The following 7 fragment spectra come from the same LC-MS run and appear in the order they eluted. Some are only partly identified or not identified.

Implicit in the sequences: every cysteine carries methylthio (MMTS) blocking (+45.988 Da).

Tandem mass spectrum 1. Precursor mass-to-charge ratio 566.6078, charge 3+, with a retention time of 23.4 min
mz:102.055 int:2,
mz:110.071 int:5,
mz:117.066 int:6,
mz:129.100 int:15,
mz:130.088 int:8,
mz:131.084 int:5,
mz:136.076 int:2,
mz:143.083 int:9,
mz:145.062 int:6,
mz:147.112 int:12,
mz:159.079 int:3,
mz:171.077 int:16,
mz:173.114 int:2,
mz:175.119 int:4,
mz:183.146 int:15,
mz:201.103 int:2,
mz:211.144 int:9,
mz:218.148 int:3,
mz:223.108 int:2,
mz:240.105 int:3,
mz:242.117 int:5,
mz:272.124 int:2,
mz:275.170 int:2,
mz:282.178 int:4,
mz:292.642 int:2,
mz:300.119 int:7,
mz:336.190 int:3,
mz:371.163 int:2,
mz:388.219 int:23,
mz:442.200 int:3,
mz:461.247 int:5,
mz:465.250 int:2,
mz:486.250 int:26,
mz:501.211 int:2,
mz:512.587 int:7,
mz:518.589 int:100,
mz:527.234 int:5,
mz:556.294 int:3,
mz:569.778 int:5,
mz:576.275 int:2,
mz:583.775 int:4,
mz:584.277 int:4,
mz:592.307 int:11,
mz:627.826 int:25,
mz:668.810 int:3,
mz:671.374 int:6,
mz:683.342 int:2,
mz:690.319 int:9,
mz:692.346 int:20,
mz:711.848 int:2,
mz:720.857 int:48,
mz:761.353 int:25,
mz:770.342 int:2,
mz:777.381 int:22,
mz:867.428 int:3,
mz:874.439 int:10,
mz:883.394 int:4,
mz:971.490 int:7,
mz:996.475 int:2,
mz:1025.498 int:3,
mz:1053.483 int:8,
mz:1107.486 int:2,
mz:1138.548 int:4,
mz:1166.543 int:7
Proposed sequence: GSP(ox)GEAGRP(ox)GEP(ox)GLP(ox)GAK (75%)
Ion assignments: 147.112 is y_1, 218.148 is y_2, 275.170 is y_3, 388.219 is y_4, 671.374 is y_7, 336.190 is y_7++, 592.307 is y_12++, 627.826 is y_13++, 692.346 is y_14++, 720.857 is y_15++, 777.381 is y_16++, 518.589 is y_16+++, 145.062 is b_2, 130.088 is y_1-NH3, 683.342 is y_14-H2O++, 711.848 is y_15-H2O++, 117.066 is a_2, 300.119 is int P(ox)GE, 584.277 is int P(ox)GEAGR, 102.055 is immonium E

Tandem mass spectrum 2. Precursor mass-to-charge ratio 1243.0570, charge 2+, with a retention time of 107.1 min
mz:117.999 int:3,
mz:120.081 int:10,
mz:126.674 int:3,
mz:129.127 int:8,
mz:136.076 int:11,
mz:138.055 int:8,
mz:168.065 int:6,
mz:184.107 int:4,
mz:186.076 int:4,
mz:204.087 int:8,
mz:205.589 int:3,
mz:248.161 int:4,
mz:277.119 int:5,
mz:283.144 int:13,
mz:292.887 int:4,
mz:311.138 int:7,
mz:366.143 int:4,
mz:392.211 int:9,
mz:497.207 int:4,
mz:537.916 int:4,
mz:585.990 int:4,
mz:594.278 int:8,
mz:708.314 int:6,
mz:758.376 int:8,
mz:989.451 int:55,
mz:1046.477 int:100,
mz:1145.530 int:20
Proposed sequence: YFENGVDVNDWVGPPSNSDGSTK isolated at M+1 (85%)
Ion assignments: 248.161 is y_2, 392.211 is y_4, 594.278 is y_6, 708.314 is y_7, 989.451 is y_10, 1046.477 is y_11, 1145.530 is y_12, 311.138 is b_2, 283.144 is a_2, 277.119 is int FE, 120.081 is immonium F, 136.076 is immonium Y

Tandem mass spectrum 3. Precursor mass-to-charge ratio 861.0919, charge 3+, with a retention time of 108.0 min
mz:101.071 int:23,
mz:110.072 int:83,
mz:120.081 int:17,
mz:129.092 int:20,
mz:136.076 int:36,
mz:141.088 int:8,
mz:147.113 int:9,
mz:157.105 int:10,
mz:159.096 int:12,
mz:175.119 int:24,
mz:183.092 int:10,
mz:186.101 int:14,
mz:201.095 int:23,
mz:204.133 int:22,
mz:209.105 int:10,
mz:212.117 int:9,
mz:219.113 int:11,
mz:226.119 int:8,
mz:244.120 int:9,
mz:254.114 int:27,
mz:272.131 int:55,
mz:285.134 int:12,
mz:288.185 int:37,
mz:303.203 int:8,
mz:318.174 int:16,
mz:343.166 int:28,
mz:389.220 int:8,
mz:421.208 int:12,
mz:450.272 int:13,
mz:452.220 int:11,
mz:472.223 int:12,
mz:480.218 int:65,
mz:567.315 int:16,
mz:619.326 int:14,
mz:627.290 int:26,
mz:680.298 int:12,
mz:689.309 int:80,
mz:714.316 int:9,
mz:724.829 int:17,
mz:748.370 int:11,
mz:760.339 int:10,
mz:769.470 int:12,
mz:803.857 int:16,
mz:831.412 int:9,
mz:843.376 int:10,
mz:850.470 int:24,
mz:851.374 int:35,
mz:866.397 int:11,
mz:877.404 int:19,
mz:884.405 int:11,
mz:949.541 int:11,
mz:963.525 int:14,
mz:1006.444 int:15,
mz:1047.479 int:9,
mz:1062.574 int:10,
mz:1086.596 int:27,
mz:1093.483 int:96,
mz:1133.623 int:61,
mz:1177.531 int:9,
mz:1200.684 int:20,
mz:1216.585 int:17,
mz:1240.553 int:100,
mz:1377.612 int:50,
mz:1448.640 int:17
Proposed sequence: YGGPPPESVYSGQQPSVGTEIFVGK isolated at M+1 (85%)
Ion assignments: 147.113 is y_1, 204.133 is y_2, 303.203 is y_3, 450.272 is y_4, 850.470 is y_8, 949.541 is y_9, 1133.623 is y_11, 567.315 is y_11++, 472.223 is b_5, 1047.479 is b_10, 680.298 is b_7-H2O, 866.397 is b_9-H2O, 101.071 is immonium Q, 120.081 is immonium F, 136.076 is immonium Y

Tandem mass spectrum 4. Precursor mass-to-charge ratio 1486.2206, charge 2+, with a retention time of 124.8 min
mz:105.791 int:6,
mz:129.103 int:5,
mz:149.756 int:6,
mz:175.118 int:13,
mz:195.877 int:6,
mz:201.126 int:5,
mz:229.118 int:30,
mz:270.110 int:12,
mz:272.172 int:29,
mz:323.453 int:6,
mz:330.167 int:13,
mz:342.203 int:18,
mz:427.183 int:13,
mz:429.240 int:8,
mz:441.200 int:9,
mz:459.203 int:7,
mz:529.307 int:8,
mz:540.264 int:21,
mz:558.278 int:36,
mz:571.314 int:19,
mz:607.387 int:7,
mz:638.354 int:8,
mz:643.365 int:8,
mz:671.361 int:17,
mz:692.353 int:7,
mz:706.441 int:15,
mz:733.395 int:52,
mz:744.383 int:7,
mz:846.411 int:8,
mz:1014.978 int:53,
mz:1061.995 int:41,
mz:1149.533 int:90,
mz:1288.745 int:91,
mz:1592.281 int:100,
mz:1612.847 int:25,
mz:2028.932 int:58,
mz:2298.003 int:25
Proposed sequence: VELSEIPGDPGSDYINASYIDGFKEPR isolated at M+3 (90%)
Ion assignments: 175.118 is y_1, 272.172 is y_2, 529.307 is y_4, 733.395 is y_6, 2028.932 is y_18, 1014.978 is y_18++, 1149.533 is y_21++, 229.118 is b_2, 342.203 is b_3, 429.240 is b_4, 558.278 is b_5, 671.361 is b_6, 540.264 is b_5-H2O, 201.126 is a_2, 643.365 is a_6, 270.110 is int PGD, 330.167 is int ELS

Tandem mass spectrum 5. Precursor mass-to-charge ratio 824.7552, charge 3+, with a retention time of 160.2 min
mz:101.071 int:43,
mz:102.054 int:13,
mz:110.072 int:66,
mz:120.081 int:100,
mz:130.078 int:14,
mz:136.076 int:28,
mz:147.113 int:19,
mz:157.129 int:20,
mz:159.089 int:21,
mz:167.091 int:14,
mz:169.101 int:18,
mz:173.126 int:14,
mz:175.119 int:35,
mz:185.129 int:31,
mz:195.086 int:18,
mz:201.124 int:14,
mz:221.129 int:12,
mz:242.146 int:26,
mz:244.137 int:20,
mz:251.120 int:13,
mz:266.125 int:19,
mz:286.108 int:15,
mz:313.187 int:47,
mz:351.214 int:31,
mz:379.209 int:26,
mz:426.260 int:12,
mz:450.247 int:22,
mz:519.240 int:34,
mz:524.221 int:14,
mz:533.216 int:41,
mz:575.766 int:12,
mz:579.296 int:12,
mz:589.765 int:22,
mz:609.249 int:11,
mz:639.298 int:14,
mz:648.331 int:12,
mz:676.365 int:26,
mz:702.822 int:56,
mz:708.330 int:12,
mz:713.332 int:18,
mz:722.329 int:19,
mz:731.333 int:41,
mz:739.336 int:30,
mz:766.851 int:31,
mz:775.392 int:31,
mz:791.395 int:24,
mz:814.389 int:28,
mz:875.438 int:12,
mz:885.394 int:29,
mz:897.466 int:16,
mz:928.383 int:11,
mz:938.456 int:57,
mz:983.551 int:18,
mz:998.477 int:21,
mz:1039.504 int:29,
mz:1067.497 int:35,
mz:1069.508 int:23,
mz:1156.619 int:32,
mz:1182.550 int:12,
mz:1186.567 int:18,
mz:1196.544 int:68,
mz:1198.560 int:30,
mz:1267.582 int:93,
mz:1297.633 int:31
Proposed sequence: ALQLPSTGEGLAFFTFDGVSNATK isolated at M+1 (90%)
Ion assignments: 147.113 is y_1, 676.365 is y_7, 791.395 is y_8, 938.456 is y_9, 1039.504 is y_10, 1186.567 is y_11, 185.129 is b_2, 313.187 is b_3, 897.466 is b_9, 101.071 is immonium Q, 102.054 is immonium E, 120.081 is immonium F

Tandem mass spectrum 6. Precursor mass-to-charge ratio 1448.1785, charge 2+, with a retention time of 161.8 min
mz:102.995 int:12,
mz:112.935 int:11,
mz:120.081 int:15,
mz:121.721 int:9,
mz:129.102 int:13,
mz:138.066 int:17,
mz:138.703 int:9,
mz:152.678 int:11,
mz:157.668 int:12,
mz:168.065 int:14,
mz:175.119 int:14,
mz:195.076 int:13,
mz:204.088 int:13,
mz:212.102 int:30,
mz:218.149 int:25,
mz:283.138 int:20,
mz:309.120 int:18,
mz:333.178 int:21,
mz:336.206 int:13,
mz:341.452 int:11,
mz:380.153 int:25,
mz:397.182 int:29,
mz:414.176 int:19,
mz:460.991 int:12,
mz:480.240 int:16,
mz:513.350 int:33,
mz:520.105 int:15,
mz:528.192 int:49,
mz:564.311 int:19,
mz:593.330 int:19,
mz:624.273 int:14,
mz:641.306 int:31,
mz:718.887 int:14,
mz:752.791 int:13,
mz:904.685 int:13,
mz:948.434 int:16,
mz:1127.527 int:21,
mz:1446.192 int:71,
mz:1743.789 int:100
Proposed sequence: NPNAMLLNVDEELAQDYQNELFDAK isolated at M+1 (85%)
Ion assignments: 218.149 is y_2, 333.178 is y_3, 480.240 is y_4, 593.330 is y_5, 1127.527 is y_9, 212.102 is b_2, 397.182 is b_4, 641.306 is b_6, 129.102 is y_1-H2O, 195.076 is b_2-NH3, 309.120 is b_3-NH3, 380.153 is b_4-NH3, 624.273 is b_6-NH3, 283.138 is int PNA, 120.081 is immonium F

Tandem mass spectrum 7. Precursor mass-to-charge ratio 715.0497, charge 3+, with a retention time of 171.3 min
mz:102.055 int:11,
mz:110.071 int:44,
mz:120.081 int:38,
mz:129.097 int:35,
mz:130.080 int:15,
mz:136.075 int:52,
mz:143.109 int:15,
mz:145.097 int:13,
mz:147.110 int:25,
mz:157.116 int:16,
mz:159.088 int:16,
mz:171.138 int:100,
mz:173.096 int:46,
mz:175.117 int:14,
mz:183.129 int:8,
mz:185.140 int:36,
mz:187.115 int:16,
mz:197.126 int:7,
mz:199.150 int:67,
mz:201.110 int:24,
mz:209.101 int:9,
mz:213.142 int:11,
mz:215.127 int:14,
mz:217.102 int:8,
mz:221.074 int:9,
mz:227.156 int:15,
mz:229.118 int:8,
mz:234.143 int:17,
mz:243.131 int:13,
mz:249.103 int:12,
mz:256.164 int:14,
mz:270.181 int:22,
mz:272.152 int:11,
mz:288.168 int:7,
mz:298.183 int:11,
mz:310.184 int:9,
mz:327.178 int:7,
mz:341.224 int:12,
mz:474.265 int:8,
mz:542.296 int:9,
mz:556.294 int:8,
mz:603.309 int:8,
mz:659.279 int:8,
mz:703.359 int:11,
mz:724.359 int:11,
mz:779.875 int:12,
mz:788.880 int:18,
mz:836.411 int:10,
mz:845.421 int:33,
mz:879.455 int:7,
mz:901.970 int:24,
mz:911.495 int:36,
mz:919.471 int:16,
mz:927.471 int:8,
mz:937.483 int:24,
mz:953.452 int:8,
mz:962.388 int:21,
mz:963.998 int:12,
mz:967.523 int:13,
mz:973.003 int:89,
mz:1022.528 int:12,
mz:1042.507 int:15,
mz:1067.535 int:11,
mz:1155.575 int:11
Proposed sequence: unidentified

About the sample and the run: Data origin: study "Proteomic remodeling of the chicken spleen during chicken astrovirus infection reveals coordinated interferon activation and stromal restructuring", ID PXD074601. The sample was prepared from Gallus gallus. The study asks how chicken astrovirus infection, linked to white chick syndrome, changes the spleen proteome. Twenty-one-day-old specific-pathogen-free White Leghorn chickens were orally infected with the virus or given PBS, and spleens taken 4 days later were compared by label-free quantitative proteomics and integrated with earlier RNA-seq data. Sample conditions: strain: specific-pathogen-free White Leghorn; material: spleen; time: 4 days post-infection. Proteins were proteolysed with trypsin. Instrument | Q Exactive.